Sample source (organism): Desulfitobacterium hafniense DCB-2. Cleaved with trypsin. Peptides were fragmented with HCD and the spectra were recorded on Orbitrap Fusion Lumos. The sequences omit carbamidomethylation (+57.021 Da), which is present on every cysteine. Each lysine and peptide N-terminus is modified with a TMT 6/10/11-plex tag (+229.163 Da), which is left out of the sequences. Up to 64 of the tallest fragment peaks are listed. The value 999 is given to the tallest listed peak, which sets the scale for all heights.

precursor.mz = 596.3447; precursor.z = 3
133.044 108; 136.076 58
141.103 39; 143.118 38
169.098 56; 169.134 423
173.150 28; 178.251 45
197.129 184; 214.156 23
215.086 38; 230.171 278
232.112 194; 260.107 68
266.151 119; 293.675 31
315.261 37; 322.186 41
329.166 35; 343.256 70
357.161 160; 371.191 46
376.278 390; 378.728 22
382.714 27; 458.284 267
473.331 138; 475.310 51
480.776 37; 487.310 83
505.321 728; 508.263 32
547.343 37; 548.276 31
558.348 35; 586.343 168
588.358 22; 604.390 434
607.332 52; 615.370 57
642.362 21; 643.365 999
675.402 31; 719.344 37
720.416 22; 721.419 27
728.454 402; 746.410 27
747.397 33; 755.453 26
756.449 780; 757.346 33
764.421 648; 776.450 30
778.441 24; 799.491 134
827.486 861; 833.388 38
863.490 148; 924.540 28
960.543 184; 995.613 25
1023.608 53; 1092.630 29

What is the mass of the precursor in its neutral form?
1786.012 Da [(m/z − 1.00728) × 3].

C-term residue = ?
Lysine (K)

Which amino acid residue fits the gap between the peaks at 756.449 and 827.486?
Difference 71.037, in line with alanine (A) (residue mass 71.037).

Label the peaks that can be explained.
- 376.28: y1+
- 505.32: y2+
- 604.39: y3+
- 764.42: y4+
- 382.71: y4++
- 863.49: y5+
- 960.54: y6+
- 480.78: y6++
- 343.26: b1+
- 458.28: b2+
- 586.34: b3+
- 643.37: b4+
- 756.45: b5+
- 827.49: b6+
- 924.54: b7+
- 1023.61: b8+
- 487.31: y2-H2O+
- 746.41: y4-H2O+
- 747.40: y4-NH3+
- 315.26: a1+
- 558.35: a3+
- 615.37: a4+
- 728.45: a5+
- 799.49: a6+
- 995.61: a8+
- 141.10: int. AP-CO
- 169.10: int. AP
- 169.13: int. PV-CO
- 197.13: int. PV
- 232.11: int. VC-CO
- 260.11: int. VC
- 357.16: int. PVC
- 133.04: C(cam) immonium
- 230.17: tag ion

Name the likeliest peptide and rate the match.
1. LDQGLAPVCVEK: secure, 99%

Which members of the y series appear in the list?
y1, y2, y3, y4, y5 and y6.

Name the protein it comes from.
4Fe-4S ferredoxin iron-sulfur binding domain protein (Dhaf_0259, B8G0Q8), residues 204 to 215.

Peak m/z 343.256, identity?
The peak at m/z 343.256 comes from b1+, that is, the first residue (L), charge 1+.